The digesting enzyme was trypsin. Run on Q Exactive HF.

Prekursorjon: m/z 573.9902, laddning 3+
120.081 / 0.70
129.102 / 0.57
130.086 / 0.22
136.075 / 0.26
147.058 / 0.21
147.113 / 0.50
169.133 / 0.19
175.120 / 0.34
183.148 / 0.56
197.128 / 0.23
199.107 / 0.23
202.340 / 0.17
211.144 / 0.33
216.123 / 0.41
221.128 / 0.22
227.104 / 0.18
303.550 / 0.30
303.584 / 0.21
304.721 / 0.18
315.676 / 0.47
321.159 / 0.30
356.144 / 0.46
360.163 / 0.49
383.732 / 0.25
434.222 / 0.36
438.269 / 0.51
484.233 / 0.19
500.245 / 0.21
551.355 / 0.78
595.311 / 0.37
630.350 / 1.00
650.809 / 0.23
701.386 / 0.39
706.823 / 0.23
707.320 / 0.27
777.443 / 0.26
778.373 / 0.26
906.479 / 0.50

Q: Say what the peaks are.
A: 147.11 (y1), 434.22 (y4), 630.35 (y6), 315.68 (y6^2), 701.39 (y7), 211.14 (b2), 438.27 (b4), 551.36 (b5), 777.44 (b7), 906.48 (b8), 129.10 (y1-18), 130.09 (y1-17), 183.15 (a2), 169.13 (int(PV-28)), 197.13 (int(PV)), 199.11 (int(PE-28)), 227.10 (int(PE)), 356.14 (int(PEE))

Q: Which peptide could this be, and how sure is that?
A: PILNIPEELAPVATDK
Confidence: 0.99

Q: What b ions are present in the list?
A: b2, b4, b5, b7 and b8.

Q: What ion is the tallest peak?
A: The identity of the m/z 630.350 peak is y6: the last 6 residues (PVATDK), charge 1+.

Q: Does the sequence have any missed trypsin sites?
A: There are none.